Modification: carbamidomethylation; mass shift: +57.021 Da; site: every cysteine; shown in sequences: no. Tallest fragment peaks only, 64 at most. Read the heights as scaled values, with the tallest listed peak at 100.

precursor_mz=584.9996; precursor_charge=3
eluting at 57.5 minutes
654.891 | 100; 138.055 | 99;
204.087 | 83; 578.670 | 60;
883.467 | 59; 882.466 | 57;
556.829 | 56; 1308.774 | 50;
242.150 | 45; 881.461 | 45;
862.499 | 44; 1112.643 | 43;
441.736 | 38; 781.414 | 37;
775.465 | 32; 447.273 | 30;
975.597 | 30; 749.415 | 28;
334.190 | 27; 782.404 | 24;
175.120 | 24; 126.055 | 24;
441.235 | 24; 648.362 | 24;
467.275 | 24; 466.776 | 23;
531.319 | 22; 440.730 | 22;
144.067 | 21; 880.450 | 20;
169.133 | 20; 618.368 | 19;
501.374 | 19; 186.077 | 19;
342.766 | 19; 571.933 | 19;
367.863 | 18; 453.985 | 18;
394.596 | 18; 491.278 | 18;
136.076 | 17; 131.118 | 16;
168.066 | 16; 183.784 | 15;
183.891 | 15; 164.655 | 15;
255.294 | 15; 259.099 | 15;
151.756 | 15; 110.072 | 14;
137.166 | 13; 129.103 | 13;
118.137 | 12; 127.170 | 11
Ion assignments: y12²⁺ at 654.891, ox HexNAc fragment at 138.055, ox HexNAc at 204.087, y10²⁺ at 556.829, y12 at 1308.774, b2 at 242.150, y8 at 862.499, y10 at 1112.643, Y0²⁺ at 775.465, PVHI internal at 447.273, y9 at 975.597, y7 at 749.415, PVH internal at 334.190, y1 at 175.120, y6 at 648.362, ox HexNAc fragment at 144.067, ox HexNAc-H2O at 186.077, ox HexNAc-2H2O at 168.066, immonium H at 110.072
ID: IQPVHILTSVSSLR with O-linked sugar of composition HexNAc1 (+203.079 Da) (unlocalised) [probable, 90%]
Neutral mass: 1751.977 Da

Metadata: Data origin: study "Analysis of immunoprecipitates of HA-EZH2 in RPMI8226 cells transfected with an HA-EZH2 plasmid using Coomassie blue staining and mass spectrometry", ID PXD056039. Taxonomy: Homo sapiens. The study seeks proteins that interact with EZH2 in the multiple myeloma cell line RPMI8226. Cells transfected with HA-tagged EZH2 were immunoprecipitated with an anti-HA antibody, the precipitate separated by SDS-PAGE, and stained bands analysed by LC-MS/MS; the two runs appear to be search results for bands containing EZH2 and AP2alpha. Proteins were proteolysed with trypsin. Instrument: LTQ Orbitrap (fragmentation by HCD).